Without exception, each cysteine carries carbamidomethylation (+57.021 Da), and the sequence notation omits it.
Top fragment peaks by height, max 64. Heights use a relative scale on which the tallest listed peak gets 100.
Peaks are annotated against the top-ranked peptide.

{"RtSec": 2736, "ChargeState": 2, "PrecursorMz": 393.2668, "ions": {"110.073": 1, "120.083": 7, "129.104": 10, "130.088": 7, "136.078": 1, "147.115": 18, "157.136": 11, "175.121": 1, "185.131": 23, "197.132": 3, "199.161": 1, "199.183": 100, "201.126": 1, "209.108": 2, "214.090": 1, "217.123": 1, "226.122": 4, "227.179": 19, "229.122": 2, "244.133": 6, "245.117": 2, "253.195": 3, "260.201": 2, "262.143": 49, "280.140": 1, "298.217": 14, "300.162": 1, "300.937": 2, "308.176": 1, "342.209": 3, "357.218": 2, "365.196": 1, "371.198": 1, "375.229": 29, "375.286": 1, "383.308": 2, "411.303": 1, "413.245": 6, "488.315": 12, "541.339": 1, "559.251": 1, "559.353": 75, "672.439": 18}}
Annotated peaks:
y1 +K: 147.12
y2 +D: 262.14
y3 +I: 375.23
y4 +L: 488.32
y5 +A: 559.35
y6 +I: 672.44
b2 +LI: 227.18
b3 +A: 298.22
b4 +L: 411.30
y1-H2O: 129.10
y1-NH3: 130.09
y2-H2O: 244.13
y2-NH3: 245.12
y3-H2O: 357.22
y5-H2O: 541.34
a2: 199.18
a4: 383.31
int(IA-CO): 157.14
int(IA): 185.13
int(ID-CO): 201.13
int(ID): 229.12
int(LID): 342.21
int(ALID): 413.25
Leading candidate: LIALIDK (confidence 99%)
Formula: C37H68N8O10
Cleavages seen: 6 of 6
Precursor neutral mass: 784.519 Da
Order taken from the database: none

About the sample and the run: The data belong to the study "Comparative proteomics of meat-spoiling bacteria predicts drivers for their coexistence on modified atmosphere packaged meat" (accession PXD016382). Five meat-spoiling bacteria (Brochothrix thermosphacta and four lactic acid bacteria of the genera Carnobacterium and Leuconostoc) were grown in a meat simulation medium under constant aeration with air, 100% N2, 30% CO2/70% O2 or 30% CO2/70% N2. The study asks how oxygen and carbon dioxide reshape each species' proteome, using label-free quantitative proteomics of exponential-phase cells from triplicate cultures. Recorded for this sample: material: bacterial cells; medium: meat simulation medium; time: exponential growth phase. The proteins were cleaved with trypsin. Instrument: Q Exactive HF-X; fragmentation: HCD.